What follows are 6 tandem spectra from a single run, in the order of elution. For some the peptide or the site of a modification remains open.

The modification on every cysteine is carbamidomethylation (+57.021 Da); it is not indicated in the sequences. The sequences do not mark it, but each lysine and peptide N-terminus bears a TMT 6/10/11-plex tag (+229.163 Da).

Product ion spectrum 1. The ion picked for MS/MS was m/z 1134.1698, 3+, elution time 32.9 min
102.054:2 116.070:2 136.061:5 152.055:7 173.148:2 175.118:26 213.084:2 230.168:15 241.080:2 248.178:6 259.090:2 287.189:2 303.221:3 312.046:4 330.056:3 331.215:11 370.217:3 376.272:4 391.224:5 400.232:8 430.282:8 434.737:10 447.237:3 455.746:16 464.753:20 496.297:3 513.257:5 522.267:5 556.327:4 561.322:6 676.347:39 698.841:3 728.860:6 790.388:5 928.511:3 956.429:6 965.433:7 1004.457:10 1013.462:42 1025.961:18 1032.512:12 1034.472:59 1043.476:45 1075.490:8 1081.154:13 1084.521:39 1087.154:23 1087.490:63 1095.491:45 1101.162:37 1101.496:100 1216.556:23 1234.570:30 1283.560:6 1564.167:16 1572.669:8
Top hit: TVMDGGLESDGPNMT[Phospho]ENGLEDESRPQRR isolated at M+1
Estimated confidence: 75%
Not ruled out: TVMDGGLES[Phospho]DGPNMTENGLEDESRPQRR isolated at M+1 (5%); TVMDGGLESDGPNMTENGLEDES[Phospho]RPQRR isolated at M+1 (5%)
The peaks do not settle the modification site.
Organism: Homo sapiens
Peak identities, taking the likeliest candidate: 102.054 -> immonium E | 175.118 -> y(1) | 230.168 -> whole tag | 303.221 -> a(1) | 331.215 -> b(1) | 391.224 -> y(6)-18^2 | 400.232 -> y(6)^2 | 430.282 -> b(2) | 455.746 -> y(7)-18^2 | 464.753 -> y(7)^2 | 513.257 -> y(8)-18^2 | 522.267 -> y(8)^2 | 556.327 -> y(4) | 561.322 -> b(3) | 676.347 -> b(4) | 728.860 -> y(12)^2 | 790.388 -> b(6) | 1032.512 -> b(8) | 1034.472 -> y(18)-98^2 | 1216.556 -> b(10)-18 | 1234.570 -> b(10)

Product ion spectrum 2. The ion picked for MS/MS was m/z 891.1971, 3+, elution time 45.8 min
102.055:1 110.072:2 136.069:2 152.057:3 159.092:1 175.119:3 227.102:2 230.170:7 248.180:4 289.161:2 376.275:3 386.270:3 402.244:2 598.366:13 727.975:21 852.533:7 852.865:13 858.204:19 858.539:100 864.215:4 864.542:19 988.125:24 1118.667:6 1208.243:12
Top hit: RVPTTLSIKPLGAIS[Phospho]PVLNR isolated at M+1
Estimated confidence: 90%
Monoisotopic mass: 2669.5763 Da
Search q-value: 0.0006
Organism: Homo sapiens
Peak identities: 175.119 -> y(1) | 230.170 -> whole tag | 289.161 -> y(2) | 386.270 -> b(1) | 402.244 -> y(3) | 598.366 -> y(5) | 727.975 -> b(9)^2 | 858.204 -> p-98^3 | 858.539 -> p-98^3 iso1 | 988.125 -> b(15)-98^2 | 1118.667 -> y(11)-98

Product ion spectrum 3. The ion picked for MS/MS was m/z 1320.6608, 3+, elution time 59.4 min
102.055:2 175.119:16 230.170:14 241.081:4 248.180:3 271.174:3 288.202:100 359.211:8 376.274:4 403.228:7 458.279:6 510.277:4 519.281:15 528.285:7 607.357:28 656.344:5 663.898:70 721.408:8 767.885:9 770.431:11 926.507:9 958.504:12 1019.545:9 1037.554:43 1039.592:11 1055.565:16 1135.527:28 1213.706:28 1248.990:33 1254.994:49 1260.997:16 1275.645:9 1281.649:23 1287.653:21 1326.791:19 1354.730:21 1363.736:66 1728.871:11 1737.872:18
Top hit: EVSSRPST[Phospho]PGLSVVSGIS[Phospho]ATSEDIPNKIEDLR isolated at M+1
Estimated confidence: 5%
Not ruled out: EVSSRPST[Phospho]PGLSVVSGISATS[Phospho]EDIPNKIEDLR isolated at M+1 (5%); EVSSRPST[Phospho]PGLSVVS[Phospho]GISATSEDIPNKIEDLR isolated at M+1 (5%); EVSSRPST[Phospho]PGLS[Phospho]VVSGISATSEDIPNKIEDLR isolated at M+1 (5%)
The peaks do not settle the modification site.
Peak identities, taking the likeliest candidate: 102.055 -> immonium E | 175.119 -> y(1) | 230.170 -> whole tag | 271.174 -> y(2)-17 | 288.202 -> y(2) | 359.211 -> b(1) | 403.228 -> y(3) | 458.279 -> b(2) | 528.285 -> b(8)-98^2 | 607.357 -> y(8)^2 | 663.898 -> y(9)^2 | 721.408 -> y(10)^2 | 770.431 -> b(5)-18 | 926.507 -> internal PNKIED | 1055.565 -> b(8)-98 | 1135.527 -> b(8)-18 | 1213.706 -> y(8) | 1326.791 -> y(9) | 1354.730 -> y(24)-98^2

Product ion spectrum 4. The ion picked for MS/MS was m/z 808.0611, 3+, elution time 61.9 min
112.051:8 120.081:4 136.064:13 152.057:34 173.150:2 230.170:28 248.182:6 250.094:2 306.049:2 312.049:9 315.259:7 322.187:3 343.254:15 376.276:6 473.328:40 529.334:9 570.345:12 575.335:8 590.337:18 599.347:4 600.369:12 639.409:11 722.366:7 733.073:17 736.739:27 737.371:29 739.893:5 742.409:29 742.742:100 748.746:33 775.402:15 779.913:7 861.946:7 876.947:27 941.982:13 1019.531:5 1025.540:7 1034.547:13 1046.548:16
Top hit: LWAFPS[Phospho]DSSRDLPS[Phospho]PK isolated at M+1
Estimated confidence: 35%
Not ruled out: LWAFPSDSS[Phospho]RDLPS[Phospho]PK isolated at M+1 (30%); LWAFPSDS[Phospho]SRDLPS[Phospho]PK isolated at M+1 (25%)
The peaks do not settle the modification site.
Organism: Homo sapiens
Peak identities, taking the likeliest candidate: 120.081 -> immonium F | 230.170 -> whole tag | 315.259 -> a(1) | 343.254 -> b(1) | 376.276 -> y(1) | 473.328 -> y(2) | 529.334 -> b(2) | 599.347 -> y(9)-98^2 | 600.369 -> b(3) | 639.409 -> y(4)-98

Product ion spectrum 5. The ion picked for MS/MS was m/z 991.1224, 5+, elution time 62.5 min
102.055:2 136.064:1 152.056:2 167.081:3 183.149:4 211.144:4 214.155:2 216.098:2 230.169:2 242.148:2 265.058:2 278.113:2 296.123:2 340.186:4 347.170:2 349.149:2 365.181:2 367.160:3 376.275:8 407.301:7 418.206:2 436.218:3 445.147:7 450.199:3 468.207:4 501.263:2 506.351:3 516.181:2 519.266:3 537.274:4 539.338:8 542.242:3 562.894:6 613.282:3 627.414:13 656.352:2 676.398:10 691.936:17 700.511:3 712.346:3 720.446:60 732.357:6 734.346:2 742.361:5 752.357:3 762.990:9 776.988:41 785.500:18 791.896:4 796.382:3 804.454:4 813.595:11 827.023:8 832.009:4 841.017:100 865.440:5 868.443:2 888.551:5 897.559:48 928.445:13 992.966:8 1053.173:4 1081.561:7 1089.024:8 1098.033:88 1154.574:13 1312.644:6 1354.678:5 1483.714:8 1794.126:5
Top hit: KIIPTLEEGLQLPS[Phospho]PTATSQLPLESDAVECLNYQHYK isolated at M+1
Estimated confidence: 85%
Not ruled out: KIIPTLEEGLQLPSPT[Phospho]ATSQLPLESDAVECLNYQHYK isolated at M+1 (10%)
The peaks do not settle the modification site.
Monoisotopic mass: 4949.5746 Da
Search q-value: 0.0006
Organism: Homo sapiens
Peak identities, taking the likeliest candidate: 102.055 -> immonium E | 183.149 -> internal IP-28 | 211.144 -> internal IP | 214.155 -> internal LQ-28 | 216.098 -> internal SQ | 230.169 -> whole tag | 242.148 -> internal LQ | 265.058 -> internal PS[Phospho] | 278.113 -> internal NY | 340.186 -> internal PLE | 376.275 -> y(1) | 407.301 -> b(3)^2 | 506.351 -> b(5)^2 | 539.338 -> y(2) | 542.242 -> internal PLESD | 562.894 -> b(6)^2 | 613.282 -> internal PLESDA | 627.414 -> b(7)^2 | 676.398 -> y(3) | 691.936 -> b(8)^2 | 700.511 -> b(2) | 720.446 -> b(9)^2 | 732.357 -> y(16)^3 | 742.361 -> y(9)^2 | 776.988 -> b(10)^2 | 791.896 -> y(10)^2 | 804.454 -> y(4) | 813.595 -> b(3) | 832.009 -> b(11)-18^2 | 841.017 -> b(11)^2 | 888.551 -> b(12)-18^2 | 897.559 -> b(12)^2 | 928.445 -> y(13)^2 | 992.966 -> y(14)^2 | 1081.561 -> y(6) | 1089.024 -> y(16)-18^2 | 1098.033 -> y(16)^2 | 1154.574 -> y(17)^2 | 1312.644 -> y(20)^2 | 1354.678 -> y(8) | 1483.714 -> y(9)

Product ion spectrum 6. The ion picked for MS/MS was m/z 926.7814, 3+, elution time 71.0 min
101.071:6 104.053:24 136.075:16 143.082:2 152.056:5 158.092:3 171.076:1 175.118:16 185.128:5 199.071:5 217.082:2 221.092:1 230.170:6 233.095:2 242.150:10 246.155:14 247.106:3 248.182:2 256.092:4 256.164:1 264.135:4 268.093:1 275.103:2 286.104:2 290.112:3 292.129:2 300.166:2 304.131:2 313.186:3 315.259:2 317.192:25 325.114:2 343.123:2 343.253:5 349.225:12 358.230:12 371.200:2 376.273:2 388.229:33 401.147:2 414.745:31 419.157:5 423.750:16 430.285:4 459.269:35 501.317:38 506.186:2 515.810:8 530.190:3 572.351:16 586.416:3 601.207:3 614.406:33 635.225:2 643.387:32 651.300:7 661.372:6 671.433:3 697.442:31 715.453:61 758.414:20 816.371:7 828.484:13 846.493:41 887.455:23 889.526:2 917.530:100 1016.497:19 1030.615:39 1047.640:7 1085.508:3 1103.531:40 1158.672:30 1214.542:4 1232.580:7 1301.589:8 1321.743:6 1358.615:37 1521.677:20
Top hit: LSAITMALQYGS[Phospho]ESEEDAALAAAR isolated at M+1
Estimated confidence: 98%
Monoisotopic mass: 2776.3193 Da
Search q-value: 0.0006
Organism: Homo sapiens
Peak identities: 101.071 -> immonium Q | 104.053 -> immonium M | 136.075 -> immonium Y | 143.082 -> internal AA | 158.092 -> y(1)-17 | 175.118 -> y(1) | 185.128 -> internal AI | 199.071 -> internal ES-18 | 217.082 -> internal ES | 221.092 -> internal YG | 230.170 -> whole tag | 233.095 -> internal TM | 242.150 -> internal LQ | 246.155 -> y(2) | 256.164 -> internal AAL | 264.135 -> internal QY-28 | 292.129 -> internal QY | 300.166 -> y(3)-17 | 304.131 -> internal TMA | 313.186 -> internal ALQ | 315.259 -> a(1) | 317.192 -> y(3) | 343.253 -> b(1) | 371.200 -> y(4)-17 | 388.229 -> y(4) | 430.285 -> b(2) | 501.317 -> b(3) | 572.351 -> y(6) | 614.406 -> b(4) | 643.387 -> y(7) | 651.300 -> y(13)-98^2 | 697.442 -> b(5)-18 | 715.453 -> b(5) | 758.414 -> y(8) | 828.484 -> b(6)-18 | 846.493 -> b(6) | 887.455 -> y(9) | 917.530 -> b(7) | 1016.497 -> y(10) | 1030.615 -> b(8) | 1103.531 -> y(11) | 1158.672 -> b(9) | 1232.580 -> y(12) | 1301.589 -> y(13)-98 | 1321.743 -> b(10) | 1358.615 -> y(14)-98 | 1521.677 -> y(15)-98

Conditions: The sample is from Homo sapiens. Recorded for this sample: strain: NCI-H1155; material: cells; health: lung cancer cell line; dose: 1 µM; time: 3 h; extract: IMAC phosphopeptide enrichment; tmt channels: DMSO vehicle, foretinib, cabozantinib (duplicates each). Digestion protease: trypsin. Mass spectrometer used: Q Exactive.